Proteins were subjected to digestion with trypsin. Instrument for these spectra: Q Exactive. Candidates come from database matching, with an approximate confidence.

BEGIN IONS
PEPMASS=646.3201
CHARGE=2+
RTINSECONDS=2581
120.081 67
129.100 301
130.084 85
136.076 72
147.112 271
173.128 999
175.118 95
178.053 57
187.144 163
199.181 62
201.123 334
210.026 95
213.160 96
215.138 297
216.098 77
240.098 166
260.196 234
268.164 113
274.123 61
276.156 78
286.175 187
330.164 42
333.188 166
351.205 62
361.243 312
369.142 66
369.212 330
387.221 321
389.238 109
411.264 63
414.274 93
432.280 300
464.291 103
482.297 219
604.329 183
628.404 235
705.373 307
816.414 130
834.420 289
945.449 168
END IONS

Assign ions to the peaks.
y1 +K: 147.112
y2 +E: 276.156
y3 +L: 389.238
y5 +SQ: 604.329
y6 +T: 705.373
y7 +E: 834.420
b2 +SL: 201.123
b3 +E: 330.164
y1-NH3: 130.084
y7-H2O: 816.414
y8-NH3: 945.449
a2: 173.128
internal SQ: 216.098

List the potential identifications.
SLEQETSQLEK 0.99

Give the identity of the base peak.
mz=173.128; ion=a2; description=the first 2 residues (SL), charge 1+, minus CO